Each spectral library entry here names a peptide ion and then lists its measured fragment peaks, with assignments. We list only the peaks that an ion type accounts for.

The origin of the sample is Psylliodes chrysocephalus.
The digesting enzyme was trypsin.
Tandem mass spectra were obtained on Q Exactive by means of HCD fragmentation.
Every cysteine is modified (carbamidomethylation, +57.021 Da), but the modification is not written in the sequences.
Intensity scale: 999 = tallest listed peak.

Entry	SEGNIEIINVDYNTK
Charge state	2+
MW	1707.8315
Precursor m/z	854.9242
(129.10 88) (y(1)-18)
(147.11 107) (y(1))
(172.07 125) (internal GN)
(189.09 315) (a(2))
(199.18 979) (internal II-28)
(217.08 627) (b(2))
(227.18 528) (internal II)
(243.13 131) (internal IE)
(248.16 162) (y(2))
(274.10 126) (b(3))
(285.15 122) (internal GNI)
(360.15 103) (a(4))
(362.20 240) (y(3))
(370.13 94) (b(4)-18)
(371.12 160) (b(4)-17)
(388.15 595) (b(4))
(414.20 128) (internal EGNI)
(473.24 248) (a(5))
(483.22 97) (b(5)-18)
(484.20 239) (b(5)-17)
(501.23 367) (b(5))
(525.27 319) (y(4))
(613.24 220) (b(6)-17)
(630.27 166) (b(6))
(640.29 428) (y(5))
(726.33 101) (b(7)-17)
(739.36 170) (y(6))
(966.49 916) (y(8))
(1079.57 663) (y(9))
(1190.60 143) (y(10)-18)
(1208.61 999) (y(10))
(1321.71 228) (y(11))
END
Certainty: 0.99

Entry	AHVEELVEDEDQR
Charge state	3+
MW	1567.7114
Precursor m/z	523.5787
(110.07 66) (H immonium)
(158.09 36) (y(1)-17)
(175.12 280) (y(1))
(201.12 112) (internal VE-28)
(209.10 281) (b(2))
(217.08 55) (internal ED-28)
(227.07 146) (internal ED-18)
(229.12 110) (internal VE)
(243.13 85) (internal EL)
(245.08 78) (internal ED)
(286.15 116) (y(2)-17)
(303.18 840) (y(2))
(308.17 221) (b(3))
(358.16 47) (internal VEE)
(401.18 47) (y(3)-17)
(418.20 199) (y(3))
(437.21 124) (b(4))
(471.24 45) (internal VEEL)
(529.23 60) (y(4)-18)
(538.26 67) (a(5))
(547.25 281) (y(4))
(566.26 764) (b(5))
(651.35 189) (a(6))
(661.33 70) (b(6)-18)
(662.27 599) (y(5))
(679.34 999) (b(6))
(773.30 244) (y(6)-18)
(774.29 86) (y(6)-17)
(778.41 190) (b(7))
(791.32 876) (y(6))
(890.38 95) (y(7))
END
Certainty: 0.99

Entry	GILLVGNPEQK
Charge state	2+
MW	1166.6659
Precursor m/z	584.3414
(86.10 803) (L/I immonium)
(87.06 37) (N immonium)
(143.12 457) (a(2))
(147.11 69) (y(1))
(171.11 535) (b(2))
(172.07 59) (internal GN)
(185.17 77) (internal LV-28)
(199.18 306) (internal IL-28)
(213.16 59) (internal LV)
(227.10 57) (internal PE)
(227.18 239) (internal IL)
(257.16 24) (y(2)-18)
(258.14 76) (y(2)-17)
(270.18 63) (internal LVG)
(275.17 152) (y(2))
(284.20 999) (b(3))
(355.16 123) (internal PEQ)
(369.29 82) (a(4))
(383.26 110) (internal LLVG)
(386.20 63) (y(7)^2)
(397.28 215) (b(4))
(501.27 447) (y(4))
(575.34 41) (parent-18^2)
(615.31 83) (y(5))
(672.33 807) (y(6))
(771.40 759) (y(7))
(884.48 356) (y(8))
(997.57 120) (y(9))
END
Certainty: 0.99

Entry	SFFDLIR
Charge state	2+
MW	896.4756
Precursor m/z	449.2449
(86.10 581) (L/I immonium)
(120.08 247) (F immonium)
(175.12 79) (y(1))
(199.18 16) (internal LI-28)
(207.11 999) (a(2))
(227.18 12) (internal LI)
(235.11 161) (b(2))
(263.10 21) (internal FD)
(271.18 15) (y(2)-17)
(288.20 30) (y(2))
(332.20 16) (y(5)^2)
(376.19 20) (internal FDL)
(401.29 126) (y(3))
(516.31 166) (y(4))
(663.38 343) (y(5))
END
Certainty: 0.99

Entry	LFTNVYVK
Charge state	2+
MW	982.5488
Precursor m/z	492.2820
(72.08 64) (V immonium)
(74.06 27) (T immonium)
(84.08 48) (K-17 immonium)
(86.10 999) (L/I immonium)
(120.08 650) (F immonium)
(129.10 103) (y(1)-18)
(130.09 81) (y(1)-17)
(136.08 102) (Y immonium)
(147.11 199) (y(1))
(186.12 26) (internal NV-28)
(214.12 22) (internal NV)
(216.10 100) (internal TN)
(233.16 699) (a(2))
(246.18 88) (y(2))
(249.12 33) (internal FT)
(261.16 142) (b(2))
(263.14 28) (internal VY)
(315.17 194) (internal TNV)
(362.21 22) (b(3))
(377.18 29) (internal NVY)
(409.24 130) (y(3))
(426.73 71) (y(7)-18^2)
(462.24 35) (internal FTNV)
(478.23 79) (internal TNVY)
(483.28 50) (parent-18^2)
(508.31 53) (y(4))
(622.35 65) (y(5))
(723.40 388) (y(6))
(852.46 54) (y(7)-18)
(870.47 119) (y(7))
END
Certainty: 0.99

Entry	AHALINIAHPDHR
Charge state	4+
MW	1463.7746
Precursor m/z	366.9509
(110.07 502) (H immonium)
(175.12 188) (y(1))
(181.11 175) (a(2))
(200.14 173) (internal IN-28)
(209.10 897) (b(2))
(228.13 82) (internal IN)
(262.13 25) (b(3)-18)
(262.63 89) (y(4)^2)
(280.14 922) (b(3))
(294.17 55) (y(2)-18)
(295.15 26) (y(2)-17)
(299.17 18) (internal NIA)
(312.18 999) (y(2))
(322.19 101) (internal HAL)
(331.16 235) (y(5)^2)
(350.14 46) (internal HPD)
(365.23 119) (a(4))
(393.22 552) (b(4))
(421.18 18) (internal AHPD)
(423.22 75) (y(7)^2)
(427.20 20) (y(3))
(436.23 25) (internal NIAH)
(471.73 142) (y(8)-17^2)
(480.24 84) (y(8)^2)
(506.24 46) (y(4)-18)
(507.23 19) (y(4)-17)
(524.26 691) (y(4))
(620.34 81) (b(6))
(661.31 79) (y(5))
(732.35 91) (y(6))
END
Certainty: 0.99